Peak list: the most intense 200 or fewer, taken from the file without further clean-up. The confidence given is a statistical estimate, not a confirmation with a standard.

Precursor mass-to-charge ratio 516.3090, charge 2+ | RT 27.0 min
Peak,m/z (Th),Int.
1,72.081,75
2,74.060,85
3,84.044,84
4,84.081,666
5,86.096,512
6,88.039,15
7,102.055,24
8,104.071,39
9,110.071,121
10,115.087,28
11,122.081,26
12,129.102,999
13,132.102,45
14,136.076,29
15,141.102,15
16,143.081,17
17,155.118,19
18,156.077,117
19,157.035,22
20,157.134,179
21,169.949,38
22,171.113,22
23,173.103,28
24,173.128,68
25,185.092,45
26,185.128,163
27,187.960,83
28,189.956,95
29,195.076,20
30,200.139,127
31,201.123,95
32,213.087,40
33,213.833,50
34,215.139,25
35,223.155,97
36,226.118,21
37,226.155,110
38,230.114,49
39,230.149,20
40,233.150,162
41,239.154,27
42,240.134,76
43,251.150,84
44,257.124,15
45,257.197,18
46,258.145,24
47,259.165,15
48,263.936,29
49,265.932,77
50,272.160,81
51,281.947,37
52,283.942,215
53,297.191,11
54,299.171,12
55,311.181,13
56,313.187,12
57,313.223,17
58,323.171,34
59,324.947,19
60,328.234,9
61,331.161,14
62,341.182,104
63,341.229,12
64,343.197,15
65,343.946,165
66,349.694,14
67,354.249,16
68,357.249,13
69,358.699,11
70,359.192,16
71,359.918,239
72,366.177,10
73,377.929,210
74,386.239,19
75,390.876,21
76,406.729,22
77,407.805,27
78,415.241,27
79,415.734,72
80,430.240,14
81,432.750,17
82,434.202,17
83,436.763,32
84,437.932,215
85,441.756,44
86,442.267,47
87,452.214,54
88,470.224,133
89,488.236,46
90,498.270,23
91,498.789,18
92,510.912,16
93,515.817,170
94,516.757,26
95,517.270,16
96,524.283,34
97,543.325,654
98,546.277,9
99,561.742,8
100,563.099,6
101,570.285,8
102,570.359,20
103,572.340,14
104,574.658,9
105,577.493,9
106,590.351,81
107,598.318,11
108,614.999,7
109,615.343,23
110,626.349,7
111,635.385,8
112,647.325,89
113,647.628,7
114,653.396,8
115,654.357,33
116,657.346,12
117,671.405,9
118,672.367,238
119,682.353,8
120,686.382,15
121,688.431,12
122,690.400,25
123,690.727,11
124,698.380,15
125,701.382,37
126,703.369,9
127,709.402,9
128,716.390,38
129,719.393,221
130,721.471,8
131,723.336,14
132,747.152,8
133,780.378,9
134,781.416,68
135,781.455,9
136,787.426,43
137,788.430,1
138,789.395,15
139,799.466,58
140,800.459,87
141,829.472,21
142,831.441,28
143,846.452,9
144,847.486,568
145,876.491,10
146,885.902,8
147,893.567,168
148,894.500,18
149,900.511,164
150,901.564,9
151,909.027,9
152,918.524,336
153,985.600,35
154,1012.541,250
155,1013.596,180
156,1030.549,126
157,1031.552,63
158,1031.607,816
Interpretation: LAKEKTQTL (prob. 99%)
Modified residues: none
Precursor mass error: +1.1 ppm
Share of listed intensity explained: 39%
From protein: Coagulation factor VIII (F8, P00451)
Residues: 203-211
Organism: Homo sapiens
Peaks accounted for: 74.060: T immonium, 84.044: E-H2O immonium, 84.081: K-NH3 immonium, 86.096: L/I immonium, 102.055: E immonium, 132.102: y1, 157.134: a2, 185.128: b2, 215.139: y2-H2O, 233.150: y2, 313.223: b3, 331.161: internal TQT, 341.182: internal EKT-H2O, 343.197: y3-H2O, 359.192: internal EKT, 386.239: internal KEK, 415.241: y7-H2O²⁺, 415.734: y7-NH3²⁺, 441.756: b8-H2O²⁺, 442.267: b4, 570.359: b5, 572.340: y5-H2O, 590.351: y5, 653.396: b6-H2O, 671.405: b6, 701.382: y6-H2O, 719.393: y6, 781.455: b7-H2O, 799.466: b7, 829.472: y7-H2O, 847.486: y7, 900.511: b8, 918.524: y8, 1031.607: precursor
Probable co-eluting peptide: HIKEPLGTH, 2+, precursor 516.29. Ions: 156.077: y1, 251.150: b2, 257.124: y2, 524.283: y5, 781.416: y7, 876.491: b8, 894.500: y8

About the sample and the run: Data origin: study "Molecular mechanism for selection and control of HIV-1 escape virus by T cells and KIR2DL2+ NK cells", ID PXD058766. Species in the dataset: Homo sapiens and Human immunodeficiency virus 1. Sample conditions: strain: CD4.221-C*12:02; material: B lymphoblastoid cells; treatment: HIV-1 NL4-3 PolV472A infection; genotype: virus Pol V472A mutant; time: 3 days post infection; extract: HLA class I peptides (W6/32 immunoprecipitation); fraction: odd fraction pool. The peptides were measured without protease digestion. Acquisition instrument: Q Exactive HF.